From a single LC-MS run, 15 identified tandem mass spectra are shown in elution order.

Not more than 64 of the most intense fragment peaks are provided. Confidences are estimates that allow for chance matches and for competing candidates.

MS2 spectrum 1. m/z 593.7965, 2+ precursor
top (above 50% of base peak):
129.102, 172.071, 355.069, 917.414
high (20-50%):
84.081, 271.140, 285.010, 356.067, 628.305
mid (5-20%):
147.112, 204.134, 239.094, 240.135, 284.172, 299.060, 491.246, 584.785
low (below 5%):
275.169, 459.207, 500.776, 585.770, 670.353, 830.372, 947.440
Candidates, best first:
#1 (pyro)-QKYGVHSEAGK: secure
Calculated monoisotopic mass: 1185.5778 Da; Error: +0.5 ppm; Bonds covered: 6 of 10; Source protein: Arginine deiminase (arcA, Q88P52)
Ions assigned: 84.081: immonium K-NH3, 129.102: y1-H2O+, 147.112: y1+, 204.134: y2+, 240.135: b2+, 271.140: b5-H2O++, 275.169: y3+, 491.246: y5+, 584.785: p-H2O++, 628.305: y6+, 947.440: y9+

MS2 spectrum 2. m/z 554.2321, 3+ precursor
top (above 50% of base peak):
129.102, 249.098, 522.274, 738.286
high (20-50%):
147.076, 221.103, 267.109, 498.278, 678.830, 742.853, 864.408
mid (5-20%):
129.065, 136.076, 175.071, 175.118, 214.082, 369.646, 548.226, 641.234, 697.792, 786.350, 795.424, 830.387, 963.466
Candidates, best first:
#1 EHAETAFHPSC(cam)SC(cam)K: probable
Calculated monoisotopic mass: 1659.6770 Da; Error: -1.5 ppm; Bonds covered: 3 of 13; Source protein: Oxygen-dependent choline dehydrogenase (betA, Q88CW6)
Ions assigned: 129.102: y1-H2O+, 249.098: b2-H2O+, 267.109: b2+, 369.646: y6++, 548.226: p-H2O+++, 641.234: y5+, 697.792: y12++, 738.286: y6+

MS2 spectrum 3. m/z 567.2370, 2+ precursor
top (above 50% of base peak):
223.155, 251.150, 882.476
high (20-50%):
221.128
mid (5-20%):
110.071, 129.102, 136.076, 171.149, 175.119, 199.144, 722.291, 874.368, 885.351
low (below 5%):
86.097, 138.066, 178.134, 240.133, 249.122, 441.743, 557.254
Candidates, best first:
#1 TFYGESNC(cam)R: probable
Calculated monoisotopic mass: 1132.4608 Da; Error: -1.2 ppm; Bonds covered: 3 of 8; Source protein: Uncharacterized protein (PP_3106, Q88I93)
Ions assigned: 136.076: immonium Y, 175.119: y1+, 221.128: a2+, 249.122: b2+, 722.291: y6+, 885.351: y7+

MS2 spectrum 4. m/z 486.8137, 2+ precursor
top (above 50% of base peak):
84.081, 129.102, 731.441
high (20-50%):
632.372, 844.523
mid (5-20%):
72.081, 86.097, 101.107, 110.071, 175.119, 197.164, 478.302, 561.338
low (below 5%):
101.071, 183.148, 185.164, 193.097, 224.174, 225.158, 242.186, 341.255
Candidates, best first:
#1 KLVATTLAR: secure
Calculated monoisotopic mass: 971.6128 Da; Error: +0.1 ppm; Bonds covered: 5 of 8; Source protein: Uncharacterized protein (PP_2532, Q88JW5)
Ions assigned: 72.081: immonium V, 84.081: immonium K-NH3, 86.097: immonium L/I, 101.107: a1+, 175.119: y1+, 224.174: b2-H2O+, 225.158: b2-NH3+, 242.186: b2+, 341.255: b3+, 478.302: p-NH3++, 561.338: y5+, 632.372: y6+, 731.441: y7+, 844.523: y8+

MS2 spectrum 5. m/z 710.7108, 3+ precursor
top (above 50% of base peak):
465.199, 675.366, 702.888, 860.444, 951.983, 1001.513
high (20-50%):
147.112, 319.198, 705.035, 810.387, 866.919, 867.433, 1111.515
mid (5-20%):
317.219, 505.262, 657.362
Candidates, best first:
#1 KVAVLHDKDTYGQGLADATK: probable
Calculated monoisotopic mass: 2129.1117 Da; Error: -0.5 ppm; Bonds covered: 9 of 19; Source protein: Branched-chain amino acid ABC transporter, periplasmic amino acid-binding protein (BraC-like) (PP_4867, Q88DF8)
Ions assigned: 147.112: y1+, 319.198: y3+, 505.262: y5+, 657.362: y7-H2O+, 675.366: y7+, 705.035: p-NH3+++, 810.387: y15++, 860.444: y9+, 866.919: y16++, 951.983: y18++, 1001.513: y19++

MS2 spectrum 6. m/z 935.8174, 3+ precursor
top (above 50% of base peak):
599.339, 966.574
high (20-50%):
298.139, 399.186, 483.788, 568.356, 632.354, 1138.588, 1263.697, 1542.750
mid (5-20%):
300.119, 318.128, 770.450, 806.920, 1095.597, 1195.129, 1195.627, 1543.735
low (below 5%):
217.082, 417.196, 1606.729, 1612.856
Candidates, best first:
#1 SETVLSNNDKPSAQAPAEPVTTPPAKR: probable
Calculated monoisotopic mass: 2804.4305 Da; Error: -0.0 ppm; Bonds covered: 9 of 26; Source protein: Uroporphyrin-III C-methyltransferase (PP_0188, Q88RE3)
Ions assigned: 217.082: b2+, 298.139: int. PAE, 300.119: b3-H2O+, 318.128: b3+, 399.186: b4-H2O+, 417.196: b4+, 483.788: y9++, 568.356: y5+, 632.354: y12++, 770.450: y7+, 966.574: y9+, 1095.597: y10+, 1138.588: y22++, 1195.129: y23++, 1195.627: y23++ isotope, 1263.697: y12+, 1542.750: b15+

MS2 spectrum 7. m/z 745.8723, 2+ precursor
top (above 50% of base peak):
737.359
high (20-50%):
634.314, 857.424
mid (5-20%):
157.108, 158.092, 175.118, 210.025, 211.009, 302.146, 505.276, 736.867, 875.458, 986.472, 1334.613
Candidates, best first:
#1 RGLVQGMDESVSGR: probable
Calculated monoisotopic mass: 1489.7307 Da; Error: -0.5 ppm; Bonds covered: 4 of 13; Source protein: Elongation factor G 1 (fusA, Q88QN8)
Ions assigned: 157.108: y1-H2O+, 158.092: y1-NH3+, 175.118: y1+, 302.146: y3-NH3+, 505.276: y5+, 634.314: y6+, 736.867: p-H2O++, 737.359: p-NH3++, 857.424: b8+, 986.472: b9+, 1334.613: y13+

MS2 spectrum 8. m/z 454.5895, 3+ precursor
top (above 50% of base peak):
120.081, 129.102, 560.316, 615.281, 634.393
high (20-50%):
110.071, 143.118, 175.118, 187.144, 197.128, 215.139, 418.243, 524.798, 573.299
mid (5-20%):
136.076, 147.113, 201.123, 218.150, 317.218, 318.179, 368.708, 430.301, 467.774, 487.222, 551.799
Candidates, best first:
#1 GGRTDAGLGFLVAK: secure
Calculated monoisotopic mass: 1360.7463 Da; Error: +0.3 ppm; Bonds covered: 7 of 13; Source protein: MarR family transcriptional regulator (PP_2296, Q88KJ4)
Ions assigned: 120.081: immonium F, 129.102: y1-H2O+, 147.113: y1+, 201.123: y2-NH3+, 218.150: y2+, 317.218: y3+, 318.179: int. LGF, 430.301: y4+, 487.222: b5+, 615.281: b7+, 634.393: y6+

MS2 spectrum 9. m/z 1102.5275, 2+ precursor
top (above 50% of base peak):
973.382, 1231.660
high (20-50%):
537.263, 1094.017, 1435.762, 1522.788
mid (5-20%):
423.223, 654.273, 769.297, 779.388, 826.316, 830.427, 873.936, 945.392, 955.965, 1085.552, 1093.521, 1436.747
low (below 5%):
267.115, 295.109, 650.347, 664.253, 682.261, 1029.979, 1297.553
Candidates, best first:
#1 MYYSHSGFPGGIKEINFEK: secure
Calculated monoisotopic mass: 2203.0408 Da; Error: -0.2 ppm; Bonds covered: 12 of 18; Source protein: Large ribosomal subunit protein uL13 (rplM, Q88N97)
Ions assigned: 267.115: a2+, 295.109: b2+, 423.223: y3+, 537.263: y4+, 650.347: y5+, 664.253: b5-H2O+, 682.261: b5+, 769.297: b6+, 779.388: y6+, 826.316: b7+, 830.427: y15++, 873.936: y16++, 945.392: a8+, 973.382: b8+, 1093.521: p-H2O++, 1094.017: p-NH3++, 1231.660: y11+, 1297.553: b12+, 1435.762: y13+, 1522.788: y14+

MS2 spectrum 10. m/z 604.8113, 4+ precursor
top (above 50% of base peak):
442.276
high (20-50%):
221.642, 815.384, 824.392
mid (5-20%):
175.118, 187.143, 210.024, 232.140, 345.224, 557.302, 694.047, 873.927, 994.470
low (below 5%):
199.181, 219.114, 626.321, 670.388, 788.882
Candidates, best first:
#1 LIEEHGPYQIHGDSAVLDPLGR: probable
Calculated monoisotopic mass: 2415.2183 Da; Error: -0.9 ppm; Bonds covered: 7 of 21; Source protein: AMP nucleosidase (PP_3662, Q88GQ6)
Ions assigned: 175.118: y1+, 199.181: a2+, 221.642: y4++, 232.140: y2+, 345.224: y3+, 442.276: y4+, 557.302: y5+, 670.388: y6+, 815.384: b15-H2O++, 824.392: b15++, 873.927: b16++

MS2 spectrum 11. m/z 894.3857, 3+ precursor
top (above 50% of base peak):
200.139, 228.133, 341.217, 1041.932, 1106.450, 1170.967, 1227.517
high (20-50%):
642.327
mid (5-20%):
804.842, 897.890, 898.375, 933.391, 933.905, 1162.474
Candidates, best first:
#1 NLLEEGC(cam)AWAYADC(cam)DRDGPQGQR: probable
Calculated monoisotopic mass: 2680.1394 Da; Error: -1.6 ppm; Bonds covered: 8 of 22; Source protein: Glycosyl transferase, group 2 family protein (PP_1792, Q88LY4)
Ions assigned: 200.139: a2+, 228.133: b2+, 341.217: b3+, 642.327: y6+, 804.842: y14++, 897.890: y15++, 933.391: y16++, 1041.932: y18++, 1106.450: y19++, 1162.474: y20-NH3++, 1170.967: y20++, 1227.517: y21++

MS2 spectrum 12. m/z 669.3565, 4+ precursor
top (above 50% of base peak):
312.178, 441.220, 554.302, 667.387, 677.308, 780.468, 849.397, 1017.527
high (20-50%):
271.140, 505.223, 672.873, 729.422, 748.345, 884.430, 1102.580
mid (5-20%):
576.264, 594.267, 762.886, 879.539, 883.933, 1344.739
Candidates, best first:
#1 IGNSVGLSDC(cam)TLIGHDGVVLLIEHR: probable
Calculated monoisotopic mass: 2673.3908 Da; Error: +2.3 ppm; Bonds covered: 11 of 24; Source protein: Transferase (PP_3134, Q88I67)
Ions assigned: 312.178: y2+, 441.220: y3+, 554.302: y4+, 667.387: y5+, 672.873: y12++, 729.422: y13++, 762.886: b15++, 780.468: y6+, 879.539: y7+, 1017.527: y18++, 1102.580: y20++, 1344.739: y12+

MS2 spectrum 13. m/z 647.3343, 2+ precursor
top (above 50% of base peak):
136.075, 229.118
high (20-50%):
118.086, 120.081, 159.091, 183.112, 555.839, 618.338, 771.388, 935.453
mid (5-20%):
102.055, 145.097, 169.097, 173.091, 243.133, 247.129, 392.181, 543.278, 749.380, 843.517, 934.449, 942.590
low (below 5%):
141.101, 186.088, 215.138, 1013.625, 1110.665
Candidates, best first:
#1 TAAEGILDYLEV: secure
Calculated monoisotopic mass: 1292.6500 Da; Error: +3.1 ppm; Bonds covered: 6 of 11; Source protein: Glutamate synthase (NADPH) beta subunit (gltD, Q88CV5)
Ions assigned: 102.055: immonium E, 118.086: y1+, 136.075: immonium Y, 145.097: a2+, 173.091: b2+, 215.138: int. LE-CO, 229.118: y2-H2O+, 243.133: int. LE, 247.129: y2+, 392.181: int. LDY, 543.278: b6+, 771.388: b8+, 934.449: b9+

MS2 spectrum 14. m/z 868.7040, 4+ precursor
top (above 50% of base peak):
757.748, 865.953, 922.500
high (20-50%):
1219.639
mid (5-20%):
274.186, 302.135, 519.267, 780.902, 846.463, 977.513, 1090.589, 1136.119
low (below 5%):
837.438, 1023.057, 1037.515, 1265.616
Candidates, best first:
#1 TAEYELTTKLDYSILGLNNLELMSDKLEVR: probable
Calculated monoisotopic mass: 3470.7855 Da; Error: +0.4 ppm; Bonds covered: 12 of 29; Source protein: LPS-assembly lipoprotein LptE (lptE, Q88DN0)
Ions assigned: 274.186: y2+, 302.135: b3+, 519.267: b9++, 780.902: y13++, 837.438: y14++, 846.463: y7+, 865.953: y15++, 922.500: y16++, 977.513: y8+, 1037.515: b9+, 1090.589: y9+, 1219.639: y10+, 1265.616: b11+

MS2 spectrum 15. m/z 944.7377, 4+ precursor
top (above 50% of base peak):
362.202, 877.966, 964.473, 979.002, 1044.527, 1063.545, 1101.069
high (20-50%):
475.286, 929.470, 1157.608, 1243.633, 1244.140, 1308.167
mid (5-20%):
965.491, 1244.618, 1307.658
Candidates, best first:
#1 WAASREEFVRPTQWLVMLLGDQVVDC(cam)TILSQK: probable
Calculated monoisotopic mass: 3774.9226 Da; Error: -0.2 ppm; Bonds covered: 11 of 31; Source protein: Glycine--tRNA ligase beta subunit (glyS, Q88RR9)
Ions assigned: 362.202: y3+, 475.286: y4+, 929.470: b15++, 964.473: y8+, 979.002: b16++, 1044.527: b17++, 1063.545: y9+, 1101.069: b18++, 1157.608: b19++, 1243.633: b21++, 1244.140: b21++ isotope, 1307.658: b22++, 1308.167: b22++ isotope

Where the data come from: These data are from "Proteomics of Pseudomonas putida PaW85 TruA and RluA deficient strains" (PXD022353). The sample was obtained from Pseudomonas putida KT2440. Sample conditions: strain: PaW85 (KT2440 isogenic); material: whole cells; genotype: rluA deletion; medium: M9 glucose + casamino acids; time: mid-log phase. The peptides result from digestion with trypsin. Instrument | LTQ Orbitrap XL.